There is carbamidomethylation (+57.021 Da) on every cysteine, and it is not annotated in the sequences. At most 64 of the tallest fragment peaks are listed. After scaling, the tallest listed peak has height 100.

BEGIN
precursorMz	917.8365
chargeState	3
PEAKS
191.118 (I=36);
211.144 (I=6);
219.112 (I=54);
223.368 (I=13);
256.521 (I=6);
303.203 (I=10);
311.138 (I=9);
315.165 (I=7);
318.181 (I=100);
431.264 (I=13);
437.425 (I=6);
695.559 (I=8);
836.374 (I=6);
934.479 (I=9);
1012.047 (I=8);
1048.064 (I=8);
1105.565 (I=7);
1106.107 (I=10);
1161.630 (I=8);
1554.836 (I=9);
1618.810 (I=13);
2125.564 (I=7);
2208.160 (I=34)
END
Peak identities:
191.118	a(2)
219.112	b(2)
303.203	y(3)
318.181	b(3)
431.264	b(4)
1012.047	y(19)++
2208.160	y(21)
Top candidate: AFVLINADTGVEGLLHEEIKALDGVK
Certainty: 0.60
Precursor neutral mass: 2750.488 Da

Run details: organism=Nitrososphaera viennensis EN76. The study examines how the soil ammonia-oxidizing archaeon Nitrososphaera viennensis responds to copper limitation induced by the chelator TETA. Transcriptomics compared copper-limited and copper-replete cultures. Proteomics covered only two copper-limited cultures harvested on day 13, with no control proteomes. Sample details: strain: EN76; material: cells; treatment: copper limitation (TETA chelator); time: 13 days; extract: TRIzol protein extract. Proteins were cut into peptides with trypsin. Acquired on Q Exactive Plus. These are deconvoluted peaks, so an ion of higher charge, the precursor included, can appear at its 1+ m/z.